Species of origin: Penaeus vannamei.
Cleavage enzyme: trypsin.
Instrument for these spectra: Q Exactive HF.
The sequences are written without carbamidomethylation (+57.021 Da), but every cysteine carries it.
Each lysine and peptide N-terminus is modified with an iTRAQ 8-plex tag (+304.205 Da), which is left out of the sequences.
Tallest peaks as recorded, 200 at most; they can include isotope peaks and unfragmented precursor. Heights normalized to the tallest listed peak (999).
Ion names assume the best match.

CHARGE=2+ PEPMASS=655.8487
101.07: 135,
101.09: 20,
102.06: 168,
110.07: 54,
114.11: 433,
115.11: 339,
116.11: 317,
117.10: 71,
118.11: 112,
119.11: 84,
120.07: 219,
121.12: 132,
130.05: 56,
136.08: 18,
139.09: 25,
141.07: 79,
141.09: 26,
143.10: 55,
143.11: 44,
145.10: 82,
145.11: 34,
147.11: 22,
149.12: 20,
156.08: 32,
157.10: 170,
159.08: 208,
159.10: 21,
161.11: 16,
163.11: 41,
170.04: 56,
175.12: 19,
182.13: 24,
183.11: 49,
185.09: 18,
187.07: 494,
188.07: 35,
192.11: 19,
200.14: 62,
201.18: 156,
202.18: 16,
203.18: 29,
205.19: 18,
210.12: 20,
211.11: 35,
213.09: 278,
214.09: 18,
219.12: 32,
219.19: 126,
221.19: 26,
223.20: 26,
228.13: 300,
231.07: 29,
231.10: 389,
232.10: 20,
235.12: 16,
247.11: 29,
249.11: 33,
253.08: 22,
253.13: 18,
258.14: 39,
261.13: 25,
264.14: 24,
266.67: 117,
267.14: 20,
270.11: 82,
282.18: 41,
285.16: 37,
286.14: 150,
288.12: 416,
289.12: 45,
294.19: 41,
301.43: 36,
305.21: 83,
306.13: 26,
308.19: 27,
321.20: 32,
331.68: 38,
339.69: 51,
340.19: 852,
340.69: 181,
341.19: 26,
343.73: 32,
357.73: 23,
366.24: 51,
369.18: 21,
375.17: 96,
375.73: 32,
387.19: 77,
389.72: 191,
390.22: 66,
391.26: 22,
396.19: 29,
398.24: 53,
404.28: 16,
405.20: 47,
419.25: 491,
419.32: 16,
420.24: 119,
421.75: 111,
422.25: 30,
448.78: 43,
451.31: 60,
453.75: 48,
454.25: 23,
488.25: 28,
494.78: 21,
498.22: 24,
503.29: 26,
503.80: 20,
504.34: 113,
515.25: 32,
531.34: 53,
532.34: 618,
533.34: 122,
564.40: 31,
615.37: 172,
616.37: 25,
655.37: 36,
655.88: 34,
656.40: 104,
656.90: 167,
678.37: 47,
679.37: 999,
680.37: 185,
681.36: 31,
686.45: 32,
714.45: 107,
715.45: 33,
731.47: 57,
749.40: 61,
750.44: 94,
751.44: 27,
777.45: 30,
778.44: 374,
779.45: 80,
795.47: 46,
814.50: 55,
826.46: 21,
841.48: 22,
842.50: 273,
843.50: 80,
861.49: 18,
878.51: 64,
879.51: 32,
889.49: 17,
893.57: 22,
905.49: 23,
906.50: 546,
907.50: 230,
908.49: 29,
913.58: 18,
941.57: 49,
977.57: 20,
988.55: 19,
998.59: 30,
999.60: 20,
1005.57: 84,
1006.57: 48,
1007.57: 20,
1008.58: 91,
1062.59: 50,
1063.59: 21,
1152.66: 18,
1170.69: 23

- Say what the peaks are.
  101.07 imm. Q, 102.06 y1-H2O, 114.11 reporter ion, 115.11 reporter ion, 116.11 reporter ion, 117.10 reporter ion, 118.11 reporter ion, 119.11 reporter ion, 121.12 reporter ion, 231.10 y2-H2O, 232.10 y2-H2O iso1, 249.11 y2, 285.16 internal QVG, 286.14 internal VGE, 288.12 y3-H2O, 289.12 y3-H2O iso1, 306.13 y3, 375.17 internal M(ox)VQ, 387.19 y4-H2O, 391.26 a1, 405.20 y4, 419.25 b1, 488.25 internal IM(ox)VQ, 504.34 a2, 515.25 y5-H2O, 532.34 b2, 533.34 b2 iso1, 615.37 b3-CH4SO, 679.37 b3, 680.37 b3 iso1, 714.45 b4-CH4SO, 715.45 b4-CH4SO iso1, 750.44 a4, 751.44 a4 iso1, 778.44 b4, 779.45 b4 iso1, 842.50 b5-CH4SO, 843.50 b5-CH4SO iso1, 878.51 a5, 879.51 a5 iso1, 906.50 b5, 907.50 b5 iso1, 941.57 b6-CH4SO, 977.57 a6, 988.55 b6-NH3, 998.59 b7-CH4SO, 1005.57 b6, 1006.57 b6 iso1, 1007.57 b6 iso2, 1062.59 b7, 1063.59 b7 iso1

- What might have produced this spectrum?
  NIM(ox)VQVGET
Conf.: 0.99
Other possibilities: none

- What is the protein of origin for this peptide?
  Basement membrane-specific heparan sulfate proteoglycan core protein (C7M84_024880, A0A3R7MHL2), residues 218 to 226.

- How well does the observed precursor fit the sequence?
  Theoretical m/z 655.8500; mass error -2.0 ppm.

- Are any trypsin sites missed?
  None were missed.

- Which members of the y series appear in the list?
  y2, y3 and y4.